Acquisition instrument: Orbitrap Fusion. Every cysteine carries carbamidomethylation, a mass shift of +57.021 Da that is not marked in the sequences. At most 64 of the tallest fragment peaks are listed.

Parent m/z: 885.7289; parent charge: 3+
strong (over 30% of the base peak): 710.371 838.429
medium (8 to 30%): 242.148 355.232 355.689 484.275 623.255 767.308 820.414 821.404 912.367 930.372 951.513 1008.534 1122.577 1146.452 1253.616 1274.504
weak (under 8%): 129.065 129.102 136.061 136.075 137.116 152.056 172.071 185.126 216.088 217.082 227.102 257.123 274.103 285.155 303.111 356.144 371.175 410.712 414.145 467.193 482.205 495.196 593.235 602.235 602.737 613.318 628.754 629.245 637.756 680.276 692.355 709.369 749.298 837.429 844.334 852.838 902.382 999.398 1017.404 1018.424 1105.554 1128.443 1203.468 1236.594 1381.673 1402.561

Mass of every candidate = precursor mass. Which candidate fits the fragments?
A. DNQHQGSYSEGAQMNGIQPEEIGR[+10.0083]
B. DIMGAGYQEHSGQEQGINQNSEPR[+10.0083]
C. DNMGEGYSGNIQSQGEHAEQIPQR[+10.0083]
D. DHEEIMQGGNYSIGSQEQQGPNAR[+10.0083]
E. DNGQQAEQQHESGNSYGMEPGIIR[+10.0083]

(A)

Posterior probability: 0.99
Assignments: [(129.07, "internal GA"), (136.08, "imm Y"), (172.07, "internal NG"), (185.13, "y1"), (217.08, "internal SE"), (227.10, "internal PE"), (242.15, "y2"), (257.12, "internal GAQ"), (274.10, "internal SEG"), (285.16, "internal NGI"), (303.11, "internal MNG"), (355.23, "y3"), (355.69, "y6^2"), (356.14, "internal PEE"), (410.71, "y7-H2O^2"), (467.19, "a4"), (484.28, "y4"), (495.20, "b4"), (593.24, "b11-H2O^2"), (602.24, "b11^2"), (602.74, "b11^2 isotope"), (613.32, "y5"), (623.26, "b5"), (628.75, "b12-H2O^2"), (629.25, "b12-NH3^2"), (637.76, "b12^2"), (680.28, "b6"), (692.36, "y6-H2O"), (710.37, "y6"), (749.30, "b7-H2O"), (767.31, "b7"), (820.41, "y7-H2O"), (821.40, "y7-NH3"), (838.43, "y7"), (852.84, "b16^2"), (902.38, "a8"), (912.37, "b8-H2O"), (930.37, "b8"), (951.51, "y8"), (999.40, "b9-H2O"), (1008.53, "y9"), (1017.40, "b9"), (1018.42, "b9 isotope"), (1105.55, "y10-NH3"), (1122.58, "y10"), (1128.44, "b10-H2O"), (1146.45, "b10"), (1203.47, "b11"), (1236.59, "y11-NH3"), (1253.62, "y11"), (1274.50, "b12"), (1381.67, "y12"), (1402.56, "b13")]